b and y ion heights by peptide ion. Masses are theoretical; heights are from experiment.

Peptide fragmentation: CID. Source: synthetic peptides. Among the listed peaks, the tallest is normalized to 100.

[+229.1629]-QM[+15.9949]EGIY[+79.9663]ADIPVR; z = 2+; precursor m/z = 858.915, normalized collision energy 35
[
358.229	6 <b1>
371.240	14 <y3>
484.324	100 <y4>
505.264	6 <b2>
542.265	1 <y9++>
599.351	2 <y5>
606.787	1 <y10++>
634.307	11 <b3>
670.388	2 <y6>
691.328	1 <b4>
804.412	4 <b5>
913.418	5 <y7>
1026.502	1 <y8>
1047.442	2 <b6>
1083.523	16 <y9>
1118.479	1 <b7>
1212.566	1 <y10>
1233.506	70 <b8>
1346.590	17 <b9>
1359.601	2 <y11>
1542.711	3 <b11>
]

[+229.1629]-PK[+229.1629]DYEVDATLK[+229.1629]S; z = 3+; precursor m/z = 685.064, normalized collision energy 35
[
342.744	3 <b2++>
400.258	77 <b3++>
463.308	11 <y2>
481.790	5 <y7++>
546.311	36 <y8++>
576.392	11 <y3>
595.845	18 <b6++>
653.358	100 <b7++>
677.440	6 <y4>
688.877	5 <b8++>
739.401	8 <b9++>
748.477	25 <y5>
795.943	4 <b10++>
799.508	2 <b3>
863.504	14 <y6>
863.985	5 <y11++>
962.571	7 <y7>
1091.615	4 <y8>
1254.678	15 <y9>
1305.709	1 <b7>
]

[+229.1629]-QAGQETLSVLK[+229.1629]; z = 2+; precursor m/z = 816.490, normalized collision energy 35
[
358.229	72 <b1>
376.276	84 <y1>
429.266	39 <b2>
486.287	18 <b3>
489.360	100 <y2>
588.428	41 <y3>
614.346	42 <b4>
637.880	1 <y10++>
675.460	82 <y4>
743.389	81 <b5>
788.544	41 <y5>
844.436	38 <b6>
889.592	66 <y6>
957.520	51 <b7>
1018.635	33 <y7>
1044.552	43 <b8>
1143.621	35 <b9>
1146.693	16 <y8>
1203.715	66 <y9>
1256.705	79 <b10>
1274.752	99 <y10>
]

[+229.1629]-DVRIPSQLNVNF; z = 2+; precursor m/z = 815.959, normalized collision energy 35
[
280.129	1 <y2>
345.197	18 <b1>
444.266	1 <b2>
513.301	4 <b7++>
569.843	6 <b8++>
600.367	7 <b3>
626.864	60 <b9++>
676.398	40 <b10++>
713.451	8 <b4>
733.420	100 <b11++>
734.383	24 <y6>
897.536	1 <b6>
918.468	6 <y8>
1025.594	3 <b7>
1031.552	2 <y9>
1138.678	6 <b8>
1187.653	2 <y10>
1252.721	6 <b9>
1286.722	22 <y11>
1351.790	5 <b10>
]

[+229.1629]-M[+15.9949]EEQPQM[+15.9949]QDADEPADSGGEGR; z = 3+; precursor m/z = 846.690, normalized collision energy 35
[
361.183	1 <y3>
418.204	2 <y4>
423.191	14 <y9++>
475.226	8 <y5>
487.712	4 <y10++>
506.248	3 <b2>
545.226	2 <y11++>
562.258	53 <y6>
580.744	1 <y12++>
635.291	14 <b3>
677.285	14 <y7>
702.287	3 <y14++>
748.322	3 <y8>
763.349	100 <b4>
775.805	7 <y15++>
888.360	30 <y17++>
952.390	4 <y18++>
974.417	13 <y10>
988.461	15 <b6>
1089.444	15 <y11>
1135.496	12 <b7>
1160.481	7 <y12>
1263.555	7 <b8>
1275.508	6 <y13>
1378.582	2 <b9>
1403.567	2 <y14>
1449.619	2 <b10>
1550.602	1 <y15>
1564.646	3 <b11>
1693.688	7 <b12>
]

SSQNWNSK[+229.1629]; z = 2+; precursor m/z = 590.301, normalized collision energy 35
[
175.071	3 <b2>
303.130	3 <b3>
376.276	30 <y1>
382.219	1 <y4++>
417.173	9 <b4>
439.240	3 <y5++>
463.308	30 <y2>
503.269	26 <y6++>
546.785	100 <y7++>
577.351	60 <y3>
603.252	19 <b5>
717.295	10 <b6>
763.430	18 <y4>
804.327	6 <b7>
877.473	17 <y5>
1005.531	3 <y6>
]

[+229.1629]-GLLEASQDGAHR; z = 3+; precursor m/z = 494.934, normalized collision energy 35
[
156.593	6 <y2++>
175.119	18 <y1>
220.622	18 <y4++>
278.135	8 <y5++>
287.192	5 <b1>
312.178	13 <y2>
342.165	11 <y6++>
383.215	11 <y3>
385.681	35 <y7++>
400.276	44 <b2>
421.199	41 <y8++>
440.236	57 <y4>
513.360	46 <b3>
542.263	11 <y10++>
555.263	96 <y5>
598.805	62 <y11++>
642.402	100 <b4>
654.841	33 <b11++>
683.322	30 <y6>
713.440	59 <b5>
770.354	20 <y7>
800.472	19 <b6>
841.391	5 <y8>
928.530	3 <b7>
1043.557	5 <b8>
1171.616	1 <b10>
]

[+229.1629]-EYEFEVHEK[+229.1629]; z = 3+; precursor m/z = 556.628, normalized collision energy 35
[
321.692	74 <y3++>
359.213	3 <b1>
371.226	42 <y4++>
376.276	47 <y1>
435.748	1 <y5++>
505.318	100 <y2>
509.282	26 <y6++>
522.276	2 <b2>
573.803	3 <y7++>
582.282	24 <b7++>
642.377	43 <y3>
646.803	17 <b8++>
651.319	28 <b3>
741.446	5 <y4>
798.387	12 <b4>
927.430	49 <b5>
1026.498	42 <b6>
]

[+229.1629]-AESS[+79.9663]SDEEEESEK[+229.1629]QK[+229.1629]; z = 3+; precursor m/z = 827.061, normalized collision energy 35
[
301.207	5 <b1>
376.276	19 <y1>
430.250	15 <b2>
431.300	22 <y3++>
495.821	7 <y4++>
504.334	6 <y2>
517.282	5 <b3>
539.337	32 <y5++>
603.858	14 <y6++>
668.380	26 <y7++>
684.280	6 <b4>
732.901	16 <y8++>
771.312	11 <b5>
797.422	100 <y9++>
854.936	5 <y10++>
861.592	7 <y3>
886.339	13 <b6>
898.452	55 <y11++>
981.951	3 <y12++>
988.425	8 <b13++>
990.635	4 <y4>
1015.382	5 <b7>
1025.467	5 <y13++>
1052.454	8 <b14++>
1077.667	9 <y5>
1089.988	4 <y14++>
1144.424	7 <b8>
1206.709	2 <y6>
1273.467	1 <b9>
1402.510	2 <b10>
1618.584	2 <b12>
]

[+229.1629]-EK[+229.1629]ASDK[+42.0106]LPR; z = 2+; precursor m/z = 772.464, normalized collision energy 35
[
272.172	4 <y2>
359.213	6 <b1>
385.256	3 <y3>
414.732	1 <y7++>
437.774	2 <b4++>
495.287	7 <b5++>
555.361	100 <y4>
580.340	17 <b6++>
593.361	19 <y8++>
636.882	17 <b7++>
670.388	4 <y5>
685.408	10 <b8++>
716.471	11 <b2>
757.420	15 <y6>
787.508	5 <b3>
828.457	7 <y7>
874.540	3 <b4>
989.567	90 <b5>
1159.672	6 <b6>
1185.715	6 <y8>
1272.756	12 <b7>
1369.809	5 <b8>
]

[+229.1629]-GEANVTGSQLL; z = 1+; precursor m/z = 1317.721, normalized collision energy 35
[
416.234	7 <b2>
487.271	7 <b3>
601.314	37 <b4>
700.383	38 <b5>
801.430	30 <b6>
858.452	18 <b7>
945.484	29 <b8>
1073.542	85 <b9>
1186.627	100 <b10>
]

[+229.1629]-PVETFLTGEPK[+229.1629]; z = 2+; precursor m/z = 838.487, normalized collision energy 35
[
376.276	12 <y1>
426.291	9 <b2>
473.328	100 <y2>
555.334	27 <b3>
561.324	4 <y8++>
602.371	4 <y3>
656.382	16 <b4>
659.393	25 <y4>
760.440	33 <y5>
803.450	30 <b5>
873.524	19 <y6>
916.534	33 <b6>
1017.582	27 <b7>
1020.593	17 <y7>
1074.603	11 <b8>
1121.640	25 <y8>
1203.646	89 <b9>
1250.683	15 <y9>
1300.699	2 <b10>
1349.751	3 <y10>
]

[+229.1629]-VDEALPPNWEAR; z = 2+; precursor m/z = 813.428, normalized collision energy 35
[
246.156	6 <y2>
329.239	9 <b1>
444.266	40 <b2>
527.277	2 <y9++>
561.278	3 <y4>
573.308	28 <b3>
644.345	48 <b4>
675.321	2 <y5>
757.429	99 <b5>
772.374	8 <y6>
854.482	4 <b6>
869.426	100 <y7>
982.510	12 <y8>
1053.548	19 <y9>
1065.578	3 <b8>
1182.590	29 <y10>
1251.657	2 <b9>
1297.617	14 <y11>
1380.700	8 <b10>
1451.737	4 <b11>
]